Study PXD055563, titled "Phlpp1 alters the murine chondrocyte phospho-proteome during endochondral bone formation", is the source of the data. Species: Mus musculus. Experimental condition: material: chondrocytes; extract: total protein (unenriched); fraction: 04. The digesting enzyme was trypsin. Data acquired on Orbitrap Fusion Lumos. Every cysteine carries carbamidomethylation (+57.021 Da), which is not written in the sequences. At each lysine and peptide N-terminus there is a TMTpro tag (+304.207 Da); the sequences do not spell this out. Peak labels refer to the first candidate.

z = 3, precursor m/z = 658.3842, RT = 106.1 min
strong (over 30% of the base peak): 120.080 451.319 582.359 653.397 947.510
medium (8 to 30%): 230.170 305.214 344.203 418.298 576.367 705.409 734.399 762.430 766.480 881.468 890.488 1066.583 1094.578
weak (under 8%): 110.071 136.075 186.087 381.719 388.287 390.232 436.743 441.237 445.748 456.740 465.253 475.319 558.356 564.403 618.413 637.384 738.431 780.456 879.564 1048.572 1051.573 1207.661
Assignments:
ion	m/z
b7	947.51
y1	451.32
imm. F	120.08
y3	653.40
y2	582.36
b8	1094.58
b4	705.41
b1	418.30
y4	766.48
b6	890.49
tag ion	305.21
b3	576.37
b5	762.43
a8	1066.58
b9	1207.66
int GQ	186.09
b3-H2O	558.36
b2	475.32
y5	879.56
Proposed peptide: IGTEGQGFLIAMK
Probability: 99%
Next best: -
Modified residues: only the fixed ones
Elemental formula: C77[13C]14H151N17[15N]4O24S
Calculated mass: 1972.1313 Da
Mass error: -0.3 ppm
Matched intensity: 77%
Bonds covered: 12 of 12
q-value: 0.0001
Taxon: Mus musculus
Order not fixed by the main ion series: none